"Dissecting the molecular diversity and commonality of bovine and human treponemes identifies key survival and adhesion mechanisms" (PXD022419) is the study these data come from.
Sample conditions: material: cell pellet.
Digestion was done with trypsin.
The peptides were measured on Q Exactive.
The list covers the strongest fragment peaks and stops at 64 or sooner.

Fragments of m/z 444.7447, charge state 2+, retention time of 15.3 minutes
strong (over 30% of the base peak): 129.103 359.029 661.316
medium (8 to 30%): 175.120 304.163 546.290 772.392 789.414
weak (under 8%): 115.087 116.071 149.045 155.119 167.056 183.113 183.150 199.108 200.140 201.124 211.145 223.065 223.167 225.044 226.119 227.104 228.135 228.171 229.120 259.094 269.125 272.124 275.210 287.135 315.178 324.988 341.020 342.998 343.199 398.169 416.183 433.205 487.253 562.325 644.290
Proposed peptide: VKDIEER (99%)
Calculated monoisotopic mass: 887.4712 Da | Backbone bonds with an ion: 6 of 6 | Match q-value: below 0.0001 | From protein: dTDP-4-amino-4,6-dideoxygalactose transaminase (rffA, A0AAE6ITN6) | Neutral mass: 887.475 Da
Fragment annotation: 175.120 y1+, 304.163 y2+, 433.205 y3+, 546.290 y4+, 661.316 y5+, 789.414 y6+, 228.171 b2+, 343.199 b3+, 287.135 y2-NH3+, 416.183 y3-NH3+, 644.290 y5-NH3+, 772.392 y6-NH3+, 211.145 b2-NH3+, 201.124 internal DI-CO, 229.120 internal DI, 259.094 internal EE